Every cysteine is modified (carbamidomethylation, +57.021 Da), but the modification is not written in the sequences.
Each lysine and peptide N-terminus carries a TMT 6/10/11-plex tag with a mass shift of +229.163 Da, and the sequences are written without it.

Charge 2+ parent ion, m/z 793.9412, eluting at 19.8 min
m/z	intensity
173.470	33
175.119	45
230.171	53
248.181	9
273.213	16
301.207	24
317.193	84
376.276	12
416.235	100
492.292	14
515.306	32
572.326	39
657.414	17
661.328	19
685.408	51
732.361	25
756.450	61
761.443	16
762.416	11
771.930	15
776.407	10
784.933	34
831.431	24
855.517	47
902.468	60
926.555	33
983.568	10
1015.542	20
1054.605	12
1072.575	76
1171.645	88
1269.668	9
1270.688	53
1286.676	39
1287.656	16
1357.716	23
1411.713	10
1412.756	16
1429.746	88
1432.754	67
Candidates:
1. ADVGIAVAGATDAAR | 99%
Mods: only the fixed ones
Monoisotopic mass: 1585.8627 Da
Precursor mass error: +3.3 ppm
Intensity explained: 76%
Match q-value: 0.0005
Taxon: Chlamydomonas reinhardtii
Peak labels: 175.119 = y1, 230.171 = whole tag, 273.213 = a1, 301.207 = b1, 317.193 = y3, 416.235 = b2, 515.306 = b3, 572.326 = b4, 657.414 = a5, 661.328 = y7, 685.408 = b5, 732.361 = y8, 756.450 = b6, 784.933 = prec-H2O++, 831.431 = y9, 855.517 = b7, 902.468 = y10, 926.555 = b8, 983.568 = b9, 1015.542 = y11, 1054.605 = b10, 1072.575 = y12, 1171.645 = y13, 1270.688 = b12, 1286.676 = y14, 1412.756 = b14

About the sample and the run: Sample from Chlamydomonas reinhardtii. Recorded for this sample: material: extracellular vesicles from culture medium. Cleavage enzyme: trypsin. Mass spectrometer Orbitrap Fusion, fragmentation HCD.